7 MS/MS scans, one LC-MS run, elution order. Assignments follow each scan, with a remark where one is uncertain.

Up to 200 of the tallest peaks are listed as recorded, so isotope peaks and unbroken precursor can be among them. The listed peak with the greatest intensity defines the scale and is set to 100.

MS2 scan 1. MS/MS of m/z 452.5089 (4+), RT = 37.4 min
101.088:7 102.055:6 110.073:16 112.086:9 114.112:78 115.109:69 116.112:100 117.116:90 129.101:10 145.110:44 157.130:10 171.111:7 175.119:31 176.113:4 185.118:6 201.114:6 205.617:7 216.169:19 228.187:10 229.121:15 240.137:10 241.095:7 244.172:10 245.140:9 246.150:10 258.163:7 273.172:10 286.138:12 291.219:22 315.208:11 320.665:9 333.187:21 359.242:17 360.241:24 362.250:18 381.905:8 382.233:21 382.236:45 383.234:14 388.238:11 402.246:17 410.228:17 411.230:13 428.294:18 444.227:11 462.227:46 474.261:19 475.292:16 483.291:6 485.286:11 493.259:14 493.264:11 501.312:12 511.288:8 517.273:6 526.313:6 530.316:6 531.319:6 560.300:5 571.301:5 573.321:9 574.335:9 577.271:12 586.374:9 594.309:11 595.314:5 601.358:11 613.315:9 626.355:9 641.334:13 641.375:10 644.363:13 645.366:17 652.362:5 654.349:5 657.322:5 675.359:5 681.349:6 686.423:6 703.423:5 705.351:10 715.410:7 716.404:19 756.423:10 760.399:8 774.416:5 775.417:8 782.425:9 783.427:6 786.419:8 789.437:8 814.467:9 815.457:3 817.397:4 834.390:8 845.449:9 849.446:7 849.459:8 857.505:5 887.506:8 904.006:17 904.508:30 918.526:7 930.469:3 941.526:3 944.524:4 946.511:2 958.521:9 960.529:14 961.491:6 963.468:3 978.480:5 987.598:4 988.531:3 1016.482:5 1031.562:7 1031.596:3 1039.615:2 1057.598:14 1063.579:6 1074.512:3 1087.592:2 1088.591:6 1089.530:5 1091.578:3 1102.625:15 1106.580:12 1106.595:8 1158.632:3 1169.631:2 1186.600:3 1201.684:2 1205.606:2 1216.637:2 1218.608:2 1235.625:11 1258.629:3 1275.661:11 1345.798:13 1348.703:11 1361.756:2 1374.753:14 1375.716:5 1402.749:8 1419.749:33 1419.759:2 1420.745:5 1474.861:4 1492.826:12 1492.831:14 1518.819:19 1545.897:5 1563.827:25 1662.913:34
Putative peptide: (+144.10)-VALEK(+144.10)EK(+144.10)DEASR (0.90)
Mods: an iTRAQ 4-plex tag on the N-terminus, an iTRAQ 4-plex tag on K5 and an iTRAQ 4-plex tag on K7
Theoretical neutral mass: 1806.0212 Da
Intensity explained: 33%
Order not shown by the fragments: E4-K5, K7-D8
Assigned peaks:
* 102.06 = imm E
* 112.09 = imm R-NH3
* 114.11 = tag reporter
* 115.11 = tag reporter
* 116.11 = tag reporter
* 117.12 = tag reporter
* 145.11 = cleaved tag
* 175.12 = y1
* 244.17 = b1
* 315.21 = b2
* 333.19 = y3
* 428.29 = b3
* 444.23 = y4-H2O
* 462.23 = y4
* 782.43 = y11++
* 849.46 = y6
* 978.48 = y7
* 1345.80 = b8
* 1474.86 = b9
* 1492.83 = y10
* 1545.90 = b10
* 1563.83 = y11

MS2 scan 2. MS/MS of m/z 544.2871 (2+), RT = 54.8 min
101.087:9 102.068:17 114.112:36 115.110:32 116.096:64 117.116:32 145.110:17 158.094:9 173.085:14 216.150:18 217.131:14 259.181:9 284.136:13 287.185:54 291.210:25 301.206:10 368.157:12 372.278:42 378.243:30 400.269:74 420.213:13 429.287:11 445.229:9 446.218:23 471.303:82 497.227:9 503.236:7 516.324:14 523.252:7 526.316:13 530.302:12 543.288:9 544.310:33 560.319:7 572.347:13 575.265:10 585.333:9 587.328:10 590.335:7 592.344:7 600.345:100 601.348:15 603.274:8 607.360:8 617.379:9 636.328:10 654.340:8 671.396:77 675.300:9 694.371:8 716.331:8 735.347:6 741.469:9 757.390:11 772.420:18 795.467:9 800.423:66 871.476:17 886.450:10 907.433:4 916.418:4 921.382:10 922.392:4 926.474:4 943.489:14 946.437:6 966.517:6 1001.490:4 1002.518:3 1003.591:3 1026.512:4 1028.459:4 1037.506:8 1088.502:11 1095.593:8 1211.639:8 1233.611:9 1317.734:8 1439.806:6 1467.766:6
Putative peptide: (+144.10)-AALAEAEATP (0.99)
Mods: an iTRAQ 4-plex tag on the N-terminus
Theoretical neutral mass: 1086.5679 Da
Intensity explained: 48%
Order not shown by the fragments: T9-P10
Assigned peaks:
* 114.11 = tag reporter
* 115.11 = tag reporter
* 117.12 = tag reporter
* 145.11 = cleaved tag
* 216.15 = b1
* 287.19 = b2
* 372.28 = a3
* 400.27 = b3
* 471.30 = b4
* 600.35 = b5
* 601.35 = b5 isotope
* 671.40 = b6
* 800.42 = b7
* 871.48 = b8

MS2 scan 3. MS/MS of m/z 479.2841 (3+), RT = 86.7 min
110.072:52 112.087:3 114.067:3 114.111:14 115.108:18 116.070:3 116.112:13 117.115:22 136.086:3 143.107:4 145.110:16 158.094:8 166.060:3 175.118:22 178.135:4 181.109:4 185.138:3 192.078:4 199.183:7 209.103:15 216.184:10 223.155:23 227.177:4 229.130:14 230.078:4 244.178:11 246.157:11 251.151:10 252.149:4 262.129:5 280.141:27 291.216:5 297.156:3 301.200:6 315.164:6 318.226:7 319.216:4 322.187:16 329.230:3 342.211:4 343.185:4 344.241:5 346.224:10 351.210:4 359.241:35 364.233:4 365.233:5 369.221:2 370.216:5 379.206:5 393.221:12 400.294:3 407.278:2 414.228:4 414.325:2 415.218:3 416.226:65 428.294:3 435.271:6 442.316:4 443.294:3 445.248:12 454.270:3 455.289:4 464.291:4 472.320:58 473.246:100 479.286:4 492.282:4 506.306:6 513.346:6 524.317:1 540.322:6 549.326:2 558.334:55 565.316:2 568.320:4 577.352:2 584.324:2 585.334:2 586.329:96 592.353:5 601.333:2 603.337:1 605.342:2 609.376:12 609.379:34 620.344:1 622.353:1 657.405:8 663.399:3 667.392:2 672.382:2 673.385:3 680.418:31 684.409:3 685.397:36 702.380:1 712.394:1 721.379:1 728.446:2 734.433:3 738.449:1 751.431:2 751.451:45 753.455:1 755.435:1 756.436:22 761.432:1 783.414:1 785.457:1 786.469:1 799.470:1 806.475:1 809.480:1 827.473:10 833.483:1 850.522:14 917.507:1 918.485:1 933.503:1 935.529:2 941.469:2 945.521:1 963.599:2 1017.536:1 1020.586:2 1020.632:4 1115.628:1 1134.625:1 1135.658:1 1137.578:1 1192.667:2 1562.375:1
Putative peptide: (+144.10)-VGDGLVAAHIIAR (0.99)
Mods: an iTRAQ 4-plex tag on the N-terminus
Theoretical neutral mass: 1434.8429 Da
Intensity explained: 82%
Order not shown by the fragments: none
Assigned peaks:
* 110.07 = imm H
* 112.09 = imm R-NH3
* 114.11 = tag reporter
* 115.11 = tag reporter
* 116.11 = tag reporter
* 117.12 = tag reporter
* 145.11 = cleaved tag
* 158.09 = y1-NH3
* 175.12 = y1
* 181.11 = internal AH-CO
* 209.10 = internal AH
* 216.18 = a1
* 223.16 = internal HI-CO
* 227.18 = internal II
* 229.13 = y2-NH3
* 230.08 = internal GDG
* 244.18 = b1
* 246.16 = y2
* 251.15 = internal HI
* 280.14 = internal AAH
* 301.20 = b2
* 322.19 = internal AHI
* 342.21 = y3-NH3
* 359.24 = y3
* 364.23 = internal HII
* 379.21 = internal VAAH
* 393.22 = internal AAHI
* 416.23 = b3
* 435.27 = internal AHII
* 445.25 = a4
* 455.29 = y4-NH3
* 472.32 = y4
* 473.25 = b4
* 479.29 = prec+++
* 558.33 = a5
* 568.32 = b5-H2O
* 586.33 = b5
* 592.35 = y5-NH3
* 609.38 = y5
* 657.41 = a6
* 663.40 = y6-NH3
* 667.39 = b6-H2O
* 680.42 = y6
* 685.40 = b6
* 734.43 = y7-NH3
* 751.45 = y7
* 756.44 = b7
* 827.47 = b8
* 833.48 = y8-NH3
* 850.52 = y8
* 963.60 = y9
* 1020.63 = y10
* 1135.66 = y11
* 1192.67 = y12

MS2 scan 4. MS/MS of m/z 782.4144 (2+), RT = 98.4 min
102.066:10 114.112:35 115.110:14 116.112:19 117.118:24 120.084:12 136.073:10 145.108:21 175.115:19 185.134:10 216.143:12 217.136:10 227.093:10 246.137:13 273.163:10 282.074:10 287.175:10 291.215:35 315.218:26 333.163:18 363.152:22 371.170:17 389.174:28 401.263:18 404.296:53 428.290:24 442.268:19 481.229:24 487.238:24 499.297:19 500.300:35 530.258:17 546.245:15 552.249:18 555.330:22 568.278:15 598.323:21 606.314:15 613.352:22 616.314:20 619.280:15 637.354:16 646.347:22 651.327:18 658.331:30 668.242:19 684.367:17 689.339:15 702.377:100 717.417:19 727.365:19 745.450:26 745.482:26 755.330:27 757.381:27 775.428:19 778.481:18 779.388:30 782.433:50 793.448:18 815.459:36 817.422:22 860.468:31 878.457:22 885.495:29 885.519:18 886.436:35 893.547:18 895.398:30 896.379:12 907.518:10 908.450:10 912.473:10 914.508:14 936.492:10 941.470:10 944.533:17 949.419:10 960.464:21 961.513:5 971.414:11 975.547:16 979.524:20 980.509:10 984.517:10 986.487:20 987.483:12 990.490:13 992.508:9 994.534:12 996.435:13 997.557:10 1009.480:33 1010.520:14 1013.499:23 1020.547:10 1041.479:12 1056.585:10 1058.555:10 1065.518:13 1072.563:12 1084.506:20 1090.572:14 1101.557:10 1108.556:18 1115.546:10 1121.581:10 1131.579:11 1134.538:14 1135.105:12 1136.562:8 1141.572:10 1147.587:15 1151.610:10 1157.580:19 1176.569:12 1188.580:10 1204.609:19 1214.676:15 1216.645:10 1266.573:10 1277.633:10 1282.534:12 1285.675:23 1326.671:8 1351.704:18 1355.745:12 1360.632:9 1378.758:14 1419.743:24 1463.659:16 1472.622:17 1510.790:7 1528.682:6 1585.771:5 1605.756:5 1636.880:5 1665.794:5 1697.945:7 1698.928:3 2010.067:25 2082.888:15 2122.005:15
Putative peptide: (+144.10)-AVIAGM(+15.99)NPMDLK(+144.10) (0.75); else (+144.10)-AVIAGMNPM(+15.99)DLK(+144.10) (0.15)
Assigned peaks for the first candidate:
* 114.11 = tag reporter
* 115.11 = tag reporter
* 116.11 = tag reporter
* 117.12 = tag reporter
* 145.11 = cleaved tag
* 216.14 = b1
* 291.22 = y1
* 315.22 = b2
* 404.30 = y2
* 428.29 = b3
* 616.31 = y10-H2O++
* 817.42 = b7
* 990.49 = y7-H2O
* 1065.52 = y8
* 1136.56 = y9

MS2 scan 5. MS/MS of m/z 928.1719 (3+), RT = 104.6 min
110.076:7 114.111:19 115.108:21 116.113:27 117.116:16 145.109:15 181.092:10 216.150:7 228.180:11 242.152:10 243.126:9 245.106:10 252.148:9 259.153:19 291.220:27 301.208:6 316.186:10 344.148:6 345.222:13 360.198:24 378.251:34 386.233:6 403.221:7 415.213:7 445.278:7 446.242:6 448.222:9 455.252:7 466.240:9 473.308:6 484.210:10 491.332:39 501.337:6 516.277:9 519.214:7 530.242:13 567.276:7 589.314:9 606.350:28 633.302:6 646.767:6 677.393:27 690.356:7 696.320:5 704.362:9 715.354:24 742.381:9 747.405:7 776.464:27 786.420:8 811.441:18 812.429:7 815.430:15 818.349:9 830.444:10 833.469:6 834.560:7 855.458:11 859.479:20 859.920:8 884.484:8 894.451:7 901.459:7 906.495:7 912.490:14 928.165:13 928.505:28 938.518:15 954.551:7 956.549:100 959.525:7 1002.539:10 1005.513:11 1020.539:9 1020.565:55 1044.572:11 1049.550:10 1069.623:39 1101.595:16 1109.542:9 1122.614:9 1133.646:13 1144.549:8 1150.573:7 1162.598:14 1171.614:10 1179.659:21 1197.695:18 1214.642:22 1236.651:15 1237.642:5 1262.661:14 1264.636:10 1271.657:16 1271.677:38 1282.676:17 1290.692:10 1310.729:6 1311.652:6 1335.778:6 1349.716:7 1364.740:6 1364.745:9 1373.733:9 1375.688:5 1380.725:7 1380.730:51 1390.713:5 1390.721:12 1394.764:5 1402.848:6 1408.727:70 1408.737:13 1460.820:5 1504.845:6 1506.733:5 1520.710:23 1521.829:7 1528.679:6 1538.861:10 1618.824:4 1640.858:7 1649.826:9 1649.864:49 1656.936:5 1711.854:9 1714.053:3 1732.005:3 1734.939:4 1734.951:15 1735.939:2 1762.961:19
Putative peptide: (+144.10)-NTPEEK(+144.10)GGIGHIQLPM(+15.99)VADLSK(+144.10) (0.99)
Mods: an iTRAQ 4-plex tag on the N-terminus, an iTRAQ 4-plex tag on K6, oxidation on M16 and an iTRAQ 4-plex tag on K22
Theoretical neutral mass: 2781.5060 Da
Intensity explained: 38%
Order not shown by the fragments: P3-G7, P15-M16
Assigned peaks:
* 114.11 = tag reporter
* 115.11 = tag reporter
* 116.11 = tag reporter
* 117.12 = tag reporter
* 145.11 = cleaved tag
* 259.15 = b1
* 291.22 = y1
* 360.20 = b2
* 378.25 = y2
* 491.33 = y3
* 606.35 = y4
* 677.39 = y5
* 742.38 = internal PEEK(+144.10)GG
* 747.41 = y12-H2O++
* 776.46 = y6
* 956.55 = y8-CH4SO
* 1002.54 = y8-H2O
* 1020.54 = y8
* 1044.57 = b7
* 1101.60 = b8
* 1133.65 = y9
* 1197.70 = y10-CH4SO
* 1214.64 = b9
* 1271.68 = b10
* 1390.72 = b11-H2O
* 1408.74 = b11
* 1521.83 = b12
* 1649.86 = b13
* 1762.96 = b14

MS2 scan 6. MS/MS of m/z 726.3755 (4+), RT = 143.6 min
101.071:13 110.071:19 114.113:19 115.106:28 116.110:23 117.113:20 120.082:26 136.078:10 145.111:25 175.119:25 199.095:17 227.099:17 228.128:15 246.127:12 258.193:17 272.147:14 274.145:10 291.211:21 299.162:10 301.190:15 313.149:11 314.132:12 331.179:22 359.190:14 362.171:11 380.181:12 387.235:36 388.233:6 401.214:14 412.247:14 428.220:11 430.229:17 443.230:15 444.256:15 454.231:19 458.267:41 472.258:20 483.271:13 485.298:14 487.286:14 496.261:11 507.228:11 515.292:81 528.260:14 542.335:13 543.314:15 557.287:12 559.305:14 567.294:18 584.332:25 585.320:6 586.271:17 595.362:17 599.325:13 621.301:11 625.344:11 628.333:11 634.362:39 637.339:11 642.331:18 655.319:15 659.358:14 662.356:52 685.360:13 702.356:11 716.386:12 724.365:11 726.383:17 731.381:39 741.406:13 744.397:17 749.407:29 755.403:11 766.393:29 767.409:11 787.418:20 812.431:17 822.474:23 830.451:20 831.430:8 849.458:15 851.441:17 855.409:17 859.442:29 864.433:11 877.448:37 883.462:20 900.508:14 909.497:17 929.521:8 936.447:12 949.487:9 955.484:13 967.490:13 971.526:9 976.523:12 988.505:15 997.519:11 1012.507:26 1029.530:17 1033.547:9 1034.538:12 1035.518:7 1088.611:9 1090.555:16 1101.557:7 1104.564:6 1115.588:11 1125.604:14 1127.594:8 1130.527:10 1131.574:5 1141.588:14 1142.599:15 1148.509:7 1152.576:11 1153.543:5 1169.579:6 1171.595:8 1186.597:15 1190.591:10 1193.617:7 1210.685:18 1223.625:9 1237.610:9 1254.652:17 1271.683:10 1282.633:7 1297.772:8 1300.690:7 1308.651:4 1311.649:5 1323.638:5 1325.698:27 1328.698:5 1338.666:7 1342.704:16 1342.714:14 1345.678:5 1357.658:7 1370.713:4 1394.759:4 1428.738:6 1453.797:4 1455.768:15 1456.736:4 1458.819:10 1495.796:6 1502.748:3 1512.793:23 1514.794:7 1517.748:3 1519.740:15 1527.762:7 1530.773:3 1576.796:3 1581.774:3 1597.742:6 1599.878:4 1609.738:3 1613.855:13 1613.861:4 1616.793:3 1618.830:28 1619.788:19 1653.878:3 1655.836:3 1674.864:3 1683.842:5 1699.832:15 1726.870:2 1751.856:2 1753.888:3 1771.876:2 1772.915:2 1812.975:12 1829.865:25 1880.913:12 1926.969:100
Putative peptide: (+144.10)-IEAGFSQVPESTGIAEIEAAVAQERR (0.99)
Mods: an iTRAQ 4-plex tag on the N-terminus
Theoretical neutral mass: 2901.4954 Da
Intensity explained: 42%
Order not shown by the fragments: P9-S11, E16-I17, A19-V21, A22-R25
Assigned peaks:
* 101.07 = imm Q
* 114.11 = tag reporter
* 115.11 = tag reporter
* 116.11 = tag reporter
* 117.11 = tag reporter
* 120.08 = imm F
* 175.12 = y1
* 258.19 = b1
* 314.13 = internal PES
* 359.19 = internal STGI
* 387.24 = b2
* 443.23 = y3-NH3
* 454.23 = internal QVPE
* 458.27 = b3
* 515.29 = b4
* 634.36 = a5
* 642.33 = y5-NH3
* 659.36 = y5
* 662.36 = b5
* 726.38 = prec++++
* 731.38 = b6-H2O
* 741.41 = y6-NH3
* 749.41 = b6
* 812.43 = y7-NH3
* 849.46 = a7
* 859.44 = b7-H2O
* 877.45 = b7
* 883.46 = y8-NH3
* 900.51 = y8
* 955.48 = y18-NH3++
* 976.52 = b8
* 1012.51 = y9-NH3
* 1029.53 = y9
* 1125.60 = y10-NH3
* 1254.65 = y11-NH3
* 1271.68 = y11
* 1325.70 = y12-NH3
* 1342.70 = y12
* 1455.77 = y13
* 1495.80 = y14-NH3
* 1512.79 = y14
* 1613.86 = y15
* 1683.84 = y16-NH3
* 1926.97 = y18

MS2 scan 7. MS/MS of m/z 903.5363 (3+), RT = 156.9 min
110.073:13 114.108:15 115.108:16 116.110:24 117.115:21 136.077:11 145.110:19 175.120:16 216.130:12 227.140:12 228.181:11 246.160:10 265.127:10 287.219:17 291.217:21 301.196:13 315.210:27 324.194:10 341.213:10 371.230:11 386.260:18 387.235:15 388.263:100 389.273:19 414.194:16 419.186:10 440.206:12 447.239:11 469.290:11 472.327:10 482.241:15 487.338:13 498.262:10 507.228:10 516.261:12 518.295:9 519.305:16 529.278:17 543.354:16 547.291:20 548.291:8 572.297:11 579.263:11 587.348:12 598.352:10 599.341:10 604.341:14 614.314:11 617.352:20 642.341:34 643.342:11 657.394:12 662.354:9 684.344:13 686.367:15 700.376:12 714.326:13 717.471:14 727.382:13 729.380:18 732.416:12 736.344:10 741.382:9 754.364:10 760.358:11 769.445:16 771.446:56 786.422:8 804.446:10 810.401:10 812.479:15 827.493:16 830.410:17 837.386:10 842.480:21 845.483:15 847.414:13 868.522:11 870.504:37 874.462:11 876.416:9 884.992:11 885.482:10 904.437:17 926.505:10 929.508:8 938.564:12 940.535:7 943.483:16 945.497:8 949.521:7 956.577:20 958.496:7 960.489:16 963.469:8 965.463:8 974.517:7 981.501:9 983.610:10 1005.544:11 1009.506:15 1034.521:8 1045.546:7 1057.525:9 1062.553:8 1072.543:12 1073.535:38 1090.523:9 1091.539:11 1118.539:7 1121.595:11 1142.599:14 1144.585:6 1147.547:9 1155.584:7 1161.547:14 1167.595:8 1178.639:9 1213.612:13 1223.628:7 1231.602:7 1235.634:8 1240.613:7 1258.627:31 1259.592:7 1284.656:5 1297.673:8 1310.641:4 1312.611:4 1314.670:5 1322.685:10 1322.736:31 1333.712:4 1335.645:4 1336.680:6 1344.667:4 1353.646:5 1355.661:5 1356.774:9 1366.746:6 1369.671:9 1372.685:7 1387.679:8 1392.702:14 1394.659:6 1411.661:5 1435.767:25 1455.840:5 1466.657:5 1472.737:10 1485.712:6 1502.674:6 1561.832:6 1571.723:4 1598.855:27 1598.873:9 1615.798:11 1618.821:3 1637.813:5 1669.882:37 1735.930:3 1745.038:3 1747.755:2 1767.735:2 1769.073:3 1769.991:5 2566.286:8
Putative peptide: (+144.10)-GLPGAGSK(+144.10)PPGDLYAVIQIVVPK(+144.10) (0.90)
Mods: an iTRAQ 4-plex tag on the N-terminus, an iTRAQ 4-plex tag on K8 and an iTRAQ 4-plex tag on K23
Theoretical neutral mass: 2707.6002 Da
Intensity explained: 22%
Order not shown by the fragments: G1-L2, P3-G4, A5-K8, P9-D12, L13-Y14, A15-V16, I17-V20
Assigned peaks:
* 114.11 = tag reporter
* 115.11 = tag reporter
* 116.11 = tag reporter
* 117.12 = tag reporter
* 136.08 = imm Y
* 145.11 = cleaved tag
* 287.22 = a2
* 291.22 = y1
* 315.21 = b2
* 388.26 = y2
* 469.29 = b4
* 487.34 = y3
* 771.45 = y13-NH3++
* 868.52 = y15-NH3++
* 884.99 = b16++
* 938.56 = b8-H2O
* 956.58 = b8
* 1322.74 = b12
* 1598.86 = b14

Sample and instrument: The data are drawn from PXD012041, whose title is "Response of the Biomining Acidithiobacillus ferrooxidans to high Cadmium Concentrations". Sample species: Acidithiobacillus ferrooxidans ATCC 53993. The study asks how the biomining acidophile Acidithiobacillus ferrooxidans ATCC 53993 copes with high cadmium concentrations. Cells grown without cadmium, cells adapted to 100 mM CdSO4 and cells given a 60 min shock in 75 mM CdSO4 were compared by iTRAQ 4-plex quantitative proteomics. The three labelled samples were pooled into one mix, which was injected three times as technical replicates. Recorded for this sample: strain: ATCC 53993; material: cells; itraq mix: control (114), adapted to 100 mM CdSO4 (115), 60 min shock in 75 mM CdSO4 (116). Digestion enzyme: trypsin. Recorded on TripleTOF 5600.